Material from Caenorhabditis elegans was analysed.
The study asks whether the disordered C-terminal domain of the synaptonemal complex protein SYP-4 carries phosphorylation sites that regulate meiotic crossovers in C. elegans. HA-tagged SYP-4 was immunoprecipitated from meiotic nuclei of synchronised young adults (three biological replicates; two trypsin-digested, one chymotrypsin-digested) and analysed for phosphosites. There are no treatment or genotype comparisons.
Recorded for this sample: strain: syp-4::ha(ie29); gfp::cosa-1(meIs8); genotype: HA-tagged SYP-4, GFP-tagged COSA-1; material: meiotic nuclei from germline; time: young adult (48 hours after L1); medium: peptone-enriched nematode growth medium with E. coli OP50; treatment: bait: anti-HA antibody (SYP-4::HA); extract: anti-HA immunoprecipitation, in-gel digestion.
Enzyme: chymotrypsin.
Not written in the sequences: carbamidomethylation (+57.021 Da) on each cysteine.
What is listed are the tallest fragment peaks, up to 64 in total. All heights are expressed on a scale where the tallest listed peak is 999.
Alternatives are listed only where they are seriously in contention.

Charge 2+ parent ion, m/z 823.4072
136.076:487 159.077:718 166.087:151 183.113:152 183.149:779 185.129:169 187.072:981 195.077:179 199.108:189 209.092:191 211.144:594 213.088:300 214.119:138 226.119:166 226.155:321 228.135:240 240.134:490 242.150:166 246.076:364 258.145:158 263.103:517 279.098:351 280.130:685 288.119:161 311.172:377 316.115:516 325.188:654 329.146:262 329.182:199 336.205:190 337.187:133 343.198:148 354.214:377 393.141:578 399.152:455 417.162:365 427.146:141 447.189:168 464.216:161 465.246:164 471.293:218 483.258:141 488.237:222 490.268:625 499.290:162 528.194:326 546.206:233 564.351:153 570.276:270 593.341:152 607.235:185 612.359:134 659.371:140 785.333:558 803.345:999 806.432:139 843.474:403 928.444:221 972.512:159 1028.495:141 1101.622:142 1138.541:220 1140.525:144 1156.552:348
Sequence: DAETEKEPKQPINF, firm, 99%
Modified residues: none
Monoisotopic mass: 1644.7995 Da
Intensity explained: 64%
Bond coverage: 10 of 13
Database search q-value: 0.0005
From protein: Ribosomal RNA-processing protein 42 (exos-7, G5EDS8)
Species: Caenorhabditis elegans
Measured neutral mass: 1644.800 Da
Annotated peaks: a2 (159.077), y1 (166.087), int PI-28 (183.149), b2 (187.072), int PI (211.144), int QP (226.119), int PK (226.155), int IN (228.135), int EK-18 (240.134), int EK (258.145), y2-17 (263.103), y2 (280.130), a3 (288.119), b3 (316.115), int PIN (325.188), int PKQ (354.214), b4-18 (399.152), b4 (417.162), int EPKQ (483.258), int ETEK (488.237), y4 (490.268), b5-18 (528.194), b5 (546.206), int PKQPI (564.351), b7-18 (785.333), b7 (803.345), y7 (843.474), y8 (972.512), b9 (1028.495), b10-18 (1138.541), b10 (1156.552)